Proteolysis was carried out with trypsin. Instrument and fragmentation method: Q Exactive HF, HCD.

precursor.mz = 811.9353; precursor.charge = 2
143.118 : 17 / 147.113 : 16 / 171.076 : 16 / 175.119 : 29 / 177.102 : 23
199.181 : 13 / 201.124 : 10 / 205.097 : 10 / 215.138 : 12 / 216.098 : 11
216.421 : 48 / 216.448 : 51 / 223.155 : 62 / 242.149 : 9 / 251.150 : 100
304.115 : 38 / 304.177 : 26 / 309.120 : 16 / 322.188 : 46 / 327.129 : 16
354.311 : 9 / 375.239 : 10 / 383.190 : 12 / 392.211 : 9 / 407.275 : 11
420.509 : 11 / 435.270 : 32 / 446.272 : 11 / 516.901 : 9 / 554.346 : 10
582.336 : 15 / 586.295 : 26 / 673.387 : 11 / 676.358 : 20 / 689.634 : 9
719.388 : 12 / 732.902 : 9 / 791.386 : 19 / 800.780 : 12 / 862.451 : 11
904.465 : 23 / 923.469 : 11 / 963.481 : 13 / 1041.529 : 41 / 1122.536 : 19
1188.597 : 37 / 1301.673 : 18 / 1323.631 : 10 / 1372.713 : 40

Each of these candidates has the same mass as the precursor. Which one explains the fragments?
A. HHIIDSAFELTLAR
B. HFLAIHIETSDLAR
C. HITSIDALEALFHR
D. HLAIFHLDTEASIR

HLAIFHLDTEASIR, option D. The matched b and y ions number 1 for A, 6 for B, 3 for C and 15 for D.

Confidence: 99%
Ion assignments:
- y1, 175.119
- int SI, 201.124
- a2, 223.155
- b2, 251.150
- b3-18, 304.177
- b3, 322.188
- y3, 375.239
- a4, 407.275
- b4, 435.270
- y4, 446.272
- a5, 554.346
- b5, 582.336
- y10-17^2, 586.295
- y6, 676.358
- b6, 719.388
- y7, 791.386
- y8, 904.465
- y9, 1041.529
- y10, 1188.597
- y11, 1301.673
- y12, 1372.713